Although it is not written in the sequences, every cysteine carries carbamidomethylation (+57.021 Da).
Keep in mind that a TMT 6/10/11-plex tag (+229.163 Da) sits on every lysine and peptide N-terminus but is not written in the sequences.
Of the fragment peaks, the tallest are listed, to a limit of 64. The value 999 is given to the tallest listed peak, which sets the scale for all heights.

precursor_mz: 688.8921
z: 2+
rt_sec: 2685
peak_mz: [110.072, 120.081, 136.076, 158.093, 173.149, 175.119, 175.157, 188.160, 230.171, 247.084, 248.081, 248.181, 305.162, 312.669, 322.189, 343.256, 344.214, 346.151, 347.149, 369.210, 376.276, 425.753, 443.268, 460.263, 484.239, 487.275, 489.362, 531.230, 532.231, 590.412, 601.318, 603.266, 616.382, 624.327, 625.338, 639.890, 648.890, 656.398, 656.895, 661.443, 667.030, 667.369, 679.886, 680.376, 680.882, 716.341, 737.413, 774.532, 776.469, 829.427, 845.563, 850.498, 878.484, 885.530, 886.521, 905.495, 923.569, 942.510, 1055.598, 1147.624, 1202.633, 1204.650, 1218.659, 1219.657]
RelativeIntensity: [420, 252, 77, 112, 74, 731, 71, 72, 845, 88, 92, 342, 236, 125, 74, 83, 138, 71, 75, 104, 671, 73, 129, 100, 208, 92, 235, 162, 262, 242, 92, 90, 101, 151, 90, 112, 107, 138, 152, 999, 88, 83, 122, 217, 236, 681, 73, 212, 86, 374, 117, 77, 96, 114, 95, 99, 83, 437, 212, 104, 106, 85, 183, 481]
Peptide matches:
#1 NQEDILLFR - 99%
Bond coverage: 7 of 8
Source protein: UPF3B, regulator of nonsense mediated mRNA decay (Upf3b, A0A0U1RRP3)
Neutral mass: 1375.770 Da
Annotated peaks:
| m/z | ion |
|---|---|
| 120.081 | immonium F |
| 158.093 | y1-NH3 |
| 175.119 | y1 |
| 230.171 | whole tag |
| 305.162 | y2-NH3 |
| 322.189 | y2 |
| 344.214 | b1 |
| 601.318 | b3 |
| 661.443 | y5 |
| 679.886 | parent-H2O^2 |
| 680.376 | parent-NH3^2 |
| 680.882 | parent-NH3^2 isotope |
| 716.341 | b4 |
| 776.469 | y6 |
| 829.427 | b5 |
| 942.510 | b6 |
| 1055.598 | b7 |

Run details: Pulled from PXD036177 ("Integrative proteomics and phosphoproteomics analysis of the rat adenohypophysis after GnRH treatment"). The material is from Rattus norvegicus. The sample: material: adenohypophysis; multiplexed conditions: negative control and GnRH (gonadorelin) treated. The peptides come from proteins digested with trypsin. How were the spectra acquired? On Q Exactive HF, using HCD.